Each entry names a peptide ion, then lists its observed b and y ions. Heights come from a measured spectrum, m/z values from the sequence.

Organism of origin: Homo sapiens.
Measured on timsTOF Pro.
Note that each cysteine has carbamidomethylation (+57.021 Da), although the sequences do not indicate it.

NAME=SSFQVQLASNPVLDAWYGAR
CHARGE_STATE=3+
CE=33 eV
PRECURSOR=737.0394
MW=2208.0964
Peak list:
303.178   31 [y3], 450.198   56 [b4], 466.241   84 [y4]
549.267   28 [b5], 574.298   59 [y10(2+)], 652.320   67 [y5]
677.325   83 [b6], 710.354   41 [y13(2+)], 723.357   21 [y6]
790.409   28 [b7], 838.384   100 [y7], 861.446   55 [b8]
944.489   36 [y17(2+)], 951.468   23 [y8], 1050.537   41 [y9]
1062.521   43 [b10], 1147.589   25 [y10]
//

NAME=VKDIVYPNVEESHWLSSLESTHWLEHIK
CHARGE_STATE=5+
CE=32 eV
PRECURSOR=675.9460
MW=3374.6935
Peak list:
260.197   72 [y2], 343.198   26 [b3], 397.256   44 [y3]
456.282   23 [b4], 526.298   56 [y4], 555.350   100 [b5]
575.804   54 [y9(2+)], 639.382   40 [y5], 640.325   91 [y10(2+)]
696.867   46 [y11(2+)], 718.413   40 [b6], 740.383   52 [y12(2+)]
783.899   49 [y13(2+)], 825.462   61 [y6], 840.441   44 [y14(2+)]
929.509   34 [b8], 933.481   26 [y15(2+)], 962.521   63 [y7]
1063.568   17 [y8], 1150.600   15 [y9], 1174.569   72 [y19(2+)]
//

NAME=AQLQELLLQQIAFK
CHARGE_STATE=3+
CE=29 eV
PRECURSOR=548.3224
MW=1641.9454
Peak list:
441.246   27 [b4], 570.288   100 [b5], 606.361   42 [y5]
734.420   95 [y6], 847.504   34 [y7], 909.540   77 [b8]
//

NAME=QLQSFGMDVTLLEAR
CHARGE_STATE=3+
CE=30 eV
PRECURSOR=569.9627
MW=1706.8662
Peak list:
246.156   41 [y2], 370.208   64 [b3], 375.199   100 [y3]
457.241   60 [b4], 488.283   57 [y4], 601.367   67 [y5]
604.309   64 [b5], 626.324   57 [y11(2+)], 661.330   44 [b6]
702.414   73 [y6], 790.411   47 [y14(2+)], 792.371   27 [b7]
801.483   65 [y7], 907.398   42 [b8], 916.510   30 [y8]
1104.572   18 [y10], 1220.598   57 [b11]
//

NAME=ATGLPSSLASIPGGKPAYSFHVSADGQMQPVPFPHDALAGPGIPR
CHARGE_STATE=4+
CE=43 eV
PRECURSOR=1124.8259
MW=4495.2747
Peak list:
343.198   58 [b4], 527.282   38 [b6], 539.330   30 [y5]
552.301   100 [y11(2+)], 600.828   51 [y12(2+)], 614.314   22 [b7]
722.888   69 [y14(2+)], 727.398   61 [b8], 753.420   15 [b17(2+)]
798.436   15 [b9], 820.949   52 [y16(2+)], 851.510   31 [y9]
885.468   58 [b10], 966.537   23 [y10], 1200.648   33 [y12]
1209.647   42 [b14]
//